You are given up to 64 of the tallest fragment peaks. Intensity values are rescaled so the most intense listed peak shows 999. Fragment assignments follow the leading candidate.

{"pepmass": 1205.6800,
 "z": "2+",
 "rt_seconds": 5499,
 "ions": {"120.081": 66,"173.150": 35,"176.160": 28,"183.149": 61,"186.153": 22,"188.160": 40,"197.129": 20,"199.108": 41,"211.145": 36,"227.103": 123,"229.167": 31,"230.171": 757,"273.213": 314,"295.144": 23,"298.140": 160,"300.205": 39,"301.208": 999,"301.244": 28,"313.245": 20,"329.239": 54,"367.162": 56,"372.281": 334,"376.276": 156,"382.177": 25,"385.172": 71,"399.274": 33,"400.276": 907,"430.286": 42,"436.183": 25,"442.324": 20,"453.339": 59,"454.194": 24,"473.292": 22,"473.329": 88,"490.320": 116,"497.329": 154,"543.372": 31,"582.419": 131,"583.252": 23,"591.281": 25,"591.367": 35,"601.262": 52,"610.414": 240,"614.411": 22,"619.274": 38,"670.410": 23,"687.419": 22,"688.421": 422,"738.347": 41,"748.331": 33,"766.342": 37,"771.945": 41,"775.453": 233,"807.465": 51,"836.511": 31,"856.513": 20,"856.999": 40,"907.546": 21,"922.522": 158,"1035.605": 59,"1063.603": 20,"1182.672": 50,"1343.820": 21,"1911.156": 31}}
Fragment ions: 376.276 -> y1, 490.320 -> y2, 591.367 -> y3, 688.421 -> y4, 775.453 -> y5, 922.522 -> y6, 1035.605 -> y7, 1182.672 -> y8, 301.208 -> b1, 400.276 -> b2, 497.329 -> b3, 610.414 -> b4, 836.511 -> b6, 907.546 -> b7, 473.292 -> y2-NH3, 670.410 -> y4-H2O, 1063.603 -> b9-H2O, 273.213 -> a1, 372.281 -> a2, 582.419 -> a4, 183.149 -> internal-PI-CO, 197.129 -> internal-VP, 199.108 -> internal-PT, 211.145 -> internal-PI, 227.103 -> internal-PE, 295.144 -> internal-FF, 298.140 -> internal-PEA, 382.177 -> internal-SFF, 385.172 -> internal-PEAS, 619.274 -> internal-PEASSF, 120.081 -> immonium F, 230.171 -> cleaved tag
Possible sequences:
#1 (+229.16)-AVPIPEASSFFIFSPTNK(+229.16) (prob. 99%)
Mods: a TMT 6/10/11-plex tag on the N-terminus and a TMT 6/10/11-plex tag on K18 | Formula: C109[13C]8H178N22[15N]2O30 | Monoisotopic mass: 2409.3350 Da | Intensity explained: 84% | Bonds covered: 14 of 17 | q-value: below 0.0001 | Protein match: Voltage-dependent L-type calcium channel subunit alpha-1S (Cacna1s, Q02789) | Position in protein: 770-787 | Species: Mus musculus

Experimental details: The sample material stems from Mus musculus. Sample conditions: material: skeletal muscle. The digestion used trypsin. The mass spectrometer used for acquisition was Q Exactive HF.